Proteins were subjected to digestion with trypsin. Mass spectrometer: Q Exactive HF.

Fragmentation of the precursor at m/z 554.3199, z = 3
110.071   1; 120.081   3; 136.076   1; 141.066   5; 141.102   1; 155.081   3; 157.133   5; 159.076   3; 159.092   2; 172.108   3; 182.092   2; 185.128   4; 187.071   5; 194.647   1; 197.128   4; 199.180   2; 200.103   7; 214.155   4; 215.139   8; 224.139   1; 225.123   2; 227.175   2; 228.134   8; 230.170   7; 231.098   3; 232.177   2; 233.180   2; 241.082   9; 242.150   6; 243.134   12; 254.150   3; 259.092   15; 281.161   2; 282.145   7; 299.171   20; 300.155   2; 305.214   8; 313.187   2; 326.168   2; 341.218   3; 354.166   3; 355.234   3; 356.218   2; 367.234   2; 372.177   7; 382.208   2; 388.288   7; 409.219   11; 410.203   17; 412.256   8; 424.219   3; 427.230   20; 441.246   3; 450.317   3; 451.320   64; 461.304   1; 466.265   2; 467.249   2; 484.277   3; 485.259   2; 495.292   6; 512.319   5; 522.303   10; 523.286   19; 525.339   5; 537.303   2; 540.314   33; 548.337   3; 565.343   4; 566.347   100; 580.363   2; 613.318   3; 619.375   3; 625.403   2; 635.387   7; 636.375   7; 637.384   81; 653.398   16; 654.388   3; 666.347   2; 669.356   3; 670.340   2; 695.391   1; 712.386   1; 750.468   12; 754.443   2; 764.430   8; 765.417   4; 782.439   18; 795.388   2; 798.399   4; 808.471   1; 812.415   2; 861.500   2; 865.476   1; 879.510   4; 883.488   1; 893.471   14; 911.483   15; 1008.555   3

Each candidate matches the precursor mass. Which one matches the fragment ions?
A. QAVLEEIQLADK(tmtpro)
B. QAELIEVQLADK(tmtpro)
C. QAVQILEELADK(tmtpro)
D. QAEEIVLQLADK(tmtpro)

C
Ion matches (b and y): 9 for A, 6 for B, 13 for C and 7 for D.

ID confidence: very strong
Marked peaks:
- 566.347: y(2)+
- 637.384: y(3)+
- 451.320: y(1)+
- 540.314: b(5)+
- 299.171: b(3)+
- 427.230: b(4)+
- 523.286: b(5)-NH3+
- 782.439: b(7)+
- 410.203: b(4)-NH3+
- 653.398: b(6)+
- 259.092: int. EE
- 911.483: b(8)+
- 893.471: b(8)-H2O+
- 750.468: y(4)+
- 243.134: int. LE
- 409.219: b(4)-H2O+
- 522.303: b(5)-H2O+
- 241.082: int. EE-H2O
- 412.256: int. AVQI
- 228.134: int. VQ
- 215.139: int. LE-CO
- 305.214: cleaved tag
- 764.430: b(7)-H2O+
- 636.375: b(6)-NH3+
- 372.177: int. LEE
- 635.387: b(6)-H2O+
- 200.103: b(2)+
- 282.145: b(3)-NH3+
- 242.150: int. QI
- 512.319: a(5)+
- 157.133: int. LA-CO
- 187.071: int. AD
- 765.417: b(7)-NH3+
- 879.510: y(5)+
- 214.155: int. QI-CO
- 185.128: int. LA
- 341.218: int. VQI
- 354.166: int. LEE-H2O
- 159.076: int. AD-CO
- 355.234: int. QIL
- 619.375: y(3)-H2O+
- 548.337: y(2)-H2O+
- 1008.555: y(6)+
- 231.098: int. EE-CO
- 172.108: a(2)+
- 484.277: int. QILE
- 227.175: int. IL
- 281.161: b(3)-H2O+
- 625.403: a(6)+
- 356.218: int. ILE
- 861.500: y(5)-H2O+
- 182.092: b(2)-H2O+
- 225.123: int. LE-H2O
- 300.155: int. LAD
- 199.180: int. IL-CO
- 485.259: int. ILEE
- 754.443: a(7)+
- 883.488: a(8)+